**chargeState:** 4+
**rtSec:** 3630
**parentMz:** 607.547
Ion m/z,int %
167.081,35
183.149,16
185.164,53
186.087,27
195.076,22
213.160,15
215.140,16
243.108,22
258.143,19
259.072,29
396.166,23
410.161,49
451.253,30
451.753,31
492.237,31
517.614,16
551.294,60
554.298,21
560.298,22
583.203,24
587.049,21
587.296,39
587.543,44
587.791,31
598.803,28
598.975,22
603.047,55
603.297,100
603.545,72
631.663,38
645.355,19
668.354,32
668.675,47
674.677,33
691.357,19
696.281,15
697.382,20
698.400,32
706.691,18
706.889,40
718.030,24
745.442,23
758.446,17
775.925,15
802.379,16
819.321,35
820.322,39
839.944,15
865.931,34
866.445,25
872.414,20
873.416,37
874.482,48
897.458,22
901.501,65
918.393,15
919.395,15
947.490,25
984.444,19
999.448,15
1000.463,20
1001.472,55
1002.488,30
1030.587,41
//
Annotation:
645.36,y5
706.89,y12++
839.94,y14++
560.30,y14+++
897.46,y15++
631.66,y16+++
718.03,y18+++
258.14,y2-NH3
259.07,b2-NH3
603.05,p-H2O++++
603.30,p-NH3++++
603.55,p-NH3++++ isotope
Rank 1: QM[Oxidation]MQVDEHARPQTTLEQLQK [uncertain, 60%]; QMM[Oxidation]QVDEHARPQTTLEQLQK [outside chance, 30%]
Observed mass: 2426.159 Da

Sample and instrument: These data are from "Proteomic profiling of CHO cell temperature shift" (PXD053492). The sample was obtained from Cricetulus griseus. The sample: strain: CHO-K1 (monoclonal antibody producing); material: cells; medium: SFM-II; treatment: 37 °C (no shift). Protease used: trypsin. Instrument: Orbitrap Eclipse (fragmentation by HCD).